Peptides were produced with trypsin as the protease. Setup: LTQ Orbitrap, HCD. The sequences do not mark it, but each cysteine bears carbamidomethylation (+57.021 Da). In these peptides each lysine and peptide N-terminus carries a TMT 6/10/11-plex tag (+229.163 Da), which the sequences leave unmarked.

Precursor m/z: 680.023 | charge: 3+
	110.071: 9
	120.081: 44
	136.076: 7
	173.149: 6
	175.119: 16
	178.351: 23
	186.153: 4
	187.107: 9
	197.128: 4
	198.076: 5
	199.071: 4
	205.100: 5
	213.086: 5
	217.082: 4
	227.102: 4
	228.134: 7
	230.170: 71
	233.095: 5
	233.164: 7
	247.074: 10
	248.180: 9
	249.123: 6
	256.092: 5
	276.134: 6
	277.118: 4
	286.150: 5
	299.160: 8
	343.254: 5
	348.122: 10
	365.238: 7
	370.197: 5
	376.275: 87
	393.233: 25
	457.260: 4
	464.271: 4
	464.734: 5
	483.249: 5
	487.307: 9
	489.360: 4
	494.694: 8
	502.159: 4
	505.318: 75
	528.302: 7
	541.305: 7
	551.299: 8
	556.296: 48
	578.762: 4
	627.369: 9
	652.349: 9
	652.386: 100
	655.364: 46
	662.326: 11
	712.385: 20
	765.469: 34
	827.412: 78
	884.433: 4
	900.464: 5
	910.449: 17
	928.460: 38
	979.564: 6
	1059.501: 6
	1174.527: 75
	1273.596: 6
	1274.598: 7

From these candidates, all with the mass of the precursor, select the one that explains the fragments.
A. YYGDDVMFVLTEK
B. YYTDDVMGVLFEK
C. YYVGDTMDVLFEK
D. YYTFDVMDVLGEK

Candidate C. Matched b and y ions by option: 4 for A, 8 for B, 14 for C and 4 for D.

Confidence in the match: 0.99
Marked peaks:
y1+ +K 376.275
y2+ +E 505.318
y3+ +F 652.386
y4+ +L 765.469
y6+ +DV 979.564
b1+ +Y 393.233
b2+ +Y 556.296
b3+ +V 655.364
b4+ +G 712.385
b5+ +D 827.412
b6+ +T 928.460
b7+ +M 1059.501
b8+ +D 1174.527
b9+ +V 1273.596
y2-H2O+ 487.307
b6-H2O+ 910.449
a1+ 365.238
a2+ 528.302
a3+ 627.369
a6+ 900.464
int(DT-H2O) 199.071
int(TM-CO) 205.100
int(DT) 217.082
int(TM) 233.095
int(MD) 247.074
int(FE-CO) 249.123
int(FE) 277.118
int(DTM) 348.122
immonium F 120.081
immonium Y 136.076
cleaved tag 230.170
b9+ M+1 1274.598